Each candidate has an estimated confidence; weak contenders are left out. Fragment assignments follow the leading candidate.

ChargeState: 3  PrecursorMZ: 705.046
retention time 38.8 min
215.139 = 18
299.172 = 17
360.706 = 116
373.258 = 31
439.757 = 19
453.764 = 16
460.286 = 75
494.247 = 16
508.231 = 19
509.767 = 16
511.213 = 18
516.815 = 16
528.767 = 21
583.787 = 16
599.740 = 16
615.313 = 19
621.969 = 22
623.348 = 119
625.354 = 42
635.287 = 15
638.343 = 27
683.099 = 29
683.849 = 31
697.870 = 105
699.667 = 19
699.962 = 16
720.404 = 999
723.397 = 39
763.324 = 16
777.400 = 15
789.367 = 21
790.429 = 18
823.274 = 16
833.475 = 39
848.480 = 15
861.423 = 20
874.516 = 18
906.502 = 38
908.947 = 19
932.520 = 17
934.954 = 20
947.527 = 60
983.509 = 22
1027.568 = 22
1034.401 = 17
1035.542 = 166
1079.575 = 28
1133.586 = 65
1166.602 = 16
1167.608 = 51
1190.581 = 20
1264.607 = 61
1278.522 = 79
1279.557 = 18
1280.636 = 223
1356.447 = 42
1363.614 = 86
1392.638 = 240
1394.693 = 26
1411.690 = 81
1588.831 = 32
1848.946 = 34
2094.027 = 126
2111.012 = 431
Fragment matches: 373.258 = y3, 460.286 = y4, 623.348 = y5, 720.404 = y6, 360.706 = y6^2, 833.475 = y7, 947.527 = y8, 906.502 = b7, 453.764 = b7^2, 1035.542 = b8, 1166.602 = b9, 1280.636 = b10, 1190.581 = y10-17, 509.767 = b8-17^2
Rank 1: [Carbamidomethyl]-VFKDVFLEMNIPYSVVR
Est. probability: 35%
Competing matches: VFK[Carbamidomethyl]DVFLEMNIPYSVVR - 25%; VFKD[Carbamidomethyl]VFLEMNIPYSVVR - 15%; anything else - 25%
Positional isomers that this scan does not fully resolve.
Measured neutral mass: 2112.116 Da

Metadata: Biological source: Homo sapiens. Protease used: trypsin. Spectra were acquired on maXis.